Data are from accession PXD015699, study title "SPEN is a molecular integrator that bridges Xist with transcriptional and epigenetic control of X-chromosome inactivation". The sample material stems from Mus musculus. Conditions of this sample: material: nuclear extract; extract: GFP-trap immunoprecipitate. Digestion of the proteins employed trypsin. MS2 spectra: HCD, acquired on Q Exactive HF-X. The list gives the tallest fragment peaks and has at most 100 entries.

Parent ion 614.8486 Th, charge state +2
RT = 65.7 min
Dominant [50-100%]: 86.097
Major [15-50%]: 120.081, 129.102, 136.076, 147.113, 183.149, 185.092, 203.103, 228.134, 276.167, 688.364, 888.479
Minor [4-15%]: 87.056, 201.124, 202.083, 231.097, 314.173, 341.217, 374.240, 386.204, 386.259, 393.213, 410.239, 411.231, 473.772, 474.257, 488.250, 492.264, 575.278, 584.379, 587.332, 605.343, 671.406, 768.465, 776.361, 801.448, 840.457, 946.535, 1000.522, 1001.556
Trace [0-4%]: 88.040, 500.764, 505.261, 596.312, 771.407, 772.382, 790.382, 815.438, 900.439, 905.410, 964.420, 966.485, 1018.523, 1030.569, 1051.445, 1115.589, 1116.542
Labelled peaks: 86.10 (imm(L/I)); 228.13 (b2); 276.17 (y2); 688.36 (y6); 888.48 (y8); 575.28 (y5); 1001.56 (y9); 801.45 (y7); 87.06 (imm(N)); 410.24 (b4-H2O); 488.25 (y4); 341.22 (b3); 88.04 (imm(D))
Proposed sequence: INLSILSPDTR
Confidence in the match: firm, 99%
Competing matches: -
Modified residues: none; Formula: C53H93N15O18; Precursor mass error: +0.3 ppm; Share of listed intensity explained: 40%; Bonds covered: 7 of 10; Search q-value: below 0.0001; Source protein: Probable ATP-dependent RNA helicase DHX34 (Dhx34, Q9DBV3); Protein positions: 108-118